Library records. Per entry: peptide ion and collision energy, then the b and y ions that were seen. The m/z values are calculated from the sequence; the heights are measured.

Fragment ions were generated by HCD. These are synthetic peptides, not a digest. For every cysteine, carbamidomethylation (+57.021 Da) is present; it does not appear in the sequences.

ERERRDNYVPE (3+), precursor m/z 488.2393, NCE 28
(148.060 2) = y_1
(245.113 100) = y_2
(286.151 1) = b_2
(344.182 2) = y_3
(364.202 2) = b_5(2+)
(415.194 1) = b_3
(421.715 7) = b_6(2+)
(478.736 4) = b_7(2+)
(524.762 1) = y_8(2+)
(560.268 17) = b_8(2+)
(571.295 1) = b_4
(589.283 2) = y_9(2+)
(609.802 97) = b_9(2+)
(667.334 3) = y_10(2+)

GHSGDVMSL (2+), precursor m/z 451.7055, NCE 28
(110.071 4) = immonium H
(132.102 56) = y_1
(195.088 15) = b_2
(219.134 100) = y_2
(282.120 5) = b_3
(339.141 1) = b_4
(342.642 2) = b_7(2+)
(350.174 3) = y_3
(386.158 4) = b_8(2+)
(454.168 18) = b_5
(553.237 83) = b_6
(684.277 69) = b_7
(771.309 22) = b_8

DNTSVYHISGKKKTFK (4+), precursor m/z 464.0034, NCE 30
(147.113 74) = y_1
(230.077 57) = b_2
(331.125 7) = b_3
(391.908 15) = y_10(3+)
(395.229 8) = y_3
(446.263 71) = y_11(3+)
(462.287 42) = y_8(2+)
(479.286 63) = y_12(3+)
(508.296 100) = y_13(3+)
(518.829 26) = y_9(2+)
(523.324 13) = y_4
(541.979 95) = y_14(3+)
(569.634 12) = b_15(3+)
(587.359 62) = y_10(2+)
(668.890 99) = y_11(2+)
(718.425 45) = y_12(2+)
(761.941 24) = y_13(2+)
(923.567 11) = y_8

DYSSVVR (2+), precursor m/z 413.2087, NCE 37
(175.119 39) = y_1
(274.187 11) = y_2
(279.098 5) = b_2
(366.130 1) = b_3
(373.256 11) = y_3
(460.288 28) = y_4
(547.320 100) = y_5
(710.383 1) = y_6

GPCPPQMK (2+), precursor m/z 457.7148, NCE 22
(147.113 4) = y_1
(155.081 14) = b_2
(278.153 3) = y_2
(300.662 1) = y_5(2+)
(315.112 53) = b_3
(380.678 16) = y_6(2+)
(406.212 1) = y_3
(412.165 2) = b_4
(429.204 11) = y_7(2+)
(503.265 5) = y_4
(509.218 1) = b_5
(600.317 100) = y_5
(637.276 2) = b_6
(760.348 26) = y_6
(768.317 3) = b_7

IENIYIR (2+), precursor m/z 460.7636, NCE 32
(175.119 18) = y_1
(243.134 26) = b_2
(282.679 1) = y_4(2+)
(288.203 8) = y_2
(339.700 1) = y_5(2+)
(357.177 11) = b_3
(451.266 29) = y_3
(470.261 1) = b_4
(564.350 17) = y_4
(678.393 100) = y_5
(807.436 64) = y_6

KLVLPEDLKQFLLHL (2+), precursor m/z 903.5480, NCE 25
(242.186 5) = b_2
(269.161 63) = y_2
(341.255 20) = b_3
(382.245 17) = y_3
(454.339 95) = b_4
(495.329 8) = y_4
(642.397 7) = y_5
(676.882 15) = y_11(2+)
(733.424 17) = y_12(2+)
(769.471 3) = b_13(2+)
(770.456 6) = y_6
(782.958 29) = y_13(2+)
(795.461 16) = b_7
(838.001 100) = b_14(2+)
(839.501 22) = y_14(2+)
(898.551 5) = y_7
(908.545 4) = b_8
(1011.635 12) = y_8
(1036.640 4) = b_9
(1126.662 3) = y_9
(1311.767 4) = b_11
(1352.757 55) = y_11
(1424.851 5) = b_12
(1465.841 6) = y_12
(1537.935 9) = b_13

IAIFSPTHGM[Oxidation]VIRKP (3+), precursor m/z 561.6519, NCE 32
(116.071 11) = y_1
(185.128 61) = b_2
(244.166 3) = y_2
(298.213 11) = b_3
(400.267 8) = y_3
(445.281 4) = b_4
(477.271 15) = y_8(2+)
(527.795 6) = y_9(2+)
(576.321 67) = y_10(2+)
(619.837 70) = y_11(2+)
(693.372 100) = y_12(2+)
(749.914 54) = y_13(2+)
(785.432 44) = y_14(2+)
(816.476 15) = y_7
(953.535 6) = y_8
(1054.583 4) = y_9
(1151.635 8) = y_10

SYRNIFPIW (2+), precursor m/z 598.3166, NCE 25
(205.097 60) = y_1
(251.103 1) = b_2
(317.669 1) = b_5(2+)
(318.181 4) = y_2
(391.203 12) = b_6(2+)
(407.204 1) = b_3
(415.234 49) = y_3
(439.730 77) = b_7(2+)
(496.272 10) = b_8(2+)
(521.247 1) = b_4
(562.302 8) = y_4
(634.331 13) = b_5
(781.399 100) = b_6
(878.452 2) = b_7
(945.531 2) = y_7
(991.536 95) = b_8

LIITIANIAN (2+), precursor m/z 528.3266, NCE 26
(133.061 23) = y_1
(227.175 60) = b_2
(829.478 100) = y_8
(923.592 3) = b_9
(942.562 21) = y_9

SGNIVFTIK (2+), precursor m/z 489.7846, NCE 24
(145.061 21) = b_2
(147.113 26) = y_1
(259.104 55) = b_3
(260.197 8) = y_2
(361.245 15) = y_3
(372.188 31) = b_4
(417.758 14) = y_7(2+)
(471.256 15) = b_5
(508.313 56) = y_4
(607.381 100) = y_5
(618.325 6) = b_6
(720.465 24) = y_6
(834.508 14) = y_7
(891.530 4) = y_8

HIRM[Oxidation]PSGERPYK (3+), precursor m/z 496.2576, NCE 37
(147.113 69) = y_1
(204.129 100) = b_3(2+)
(251.150 68) = b_2
(277.647 21) = b_4(2+)
(310.176 13) = y_2
(407.229 39) = y_3
(467.243 20) = y_8(2+)
(554.287 14) = b_4
(563.330 23) = y_4
(618.811 40) = y_10(2+)
(675.353 60) = y_11(2+)
(749.394 90) = y_6
(836.426 43) = y_7
(933.479 95) = y_8

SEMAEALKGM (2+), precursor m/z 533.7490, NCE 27
(150.058 12) = y_1
(207.080 14) = y_2
(217.082 100) = b_2
(335.175 35) = y_3
(348.122 31) = b_3
(360.191 1) = y_7(2+)
(419.159 13) = b_4
(425.712 24) = y_8(2+)
(448.259 19) = y_4
(459.223 2) = b_9(2+)
(519.296 33) = y_5
(548.202 4) = b_5
(619.239 8) = b_6
(648.339 54) = y_6
(719.376 74) = y_7
(732.323 6) = b_7
(850.416 71) = y_8
(860.418 1) = b_8
(917.440 5) = b_9

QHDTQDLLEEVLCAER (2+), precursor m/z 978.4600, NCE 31
(175.119 19) = y_1
(266.125 28) = b_2
(375.199 12) = y_3
(482.199 11) = b_4
(535.229 41) = y_4
(648.313 32) = y_5
(747.382 37) = y_6
(876.424 53) = y_7
(914.431 15) = y_15(2+)
(1005.467 93) = y_8
(1118.551 100) = y_9
(1231.635 71) = y_10
(1346.662 74) = y_11
(1575.768 17) = y_13
(1690.795 38) = y_14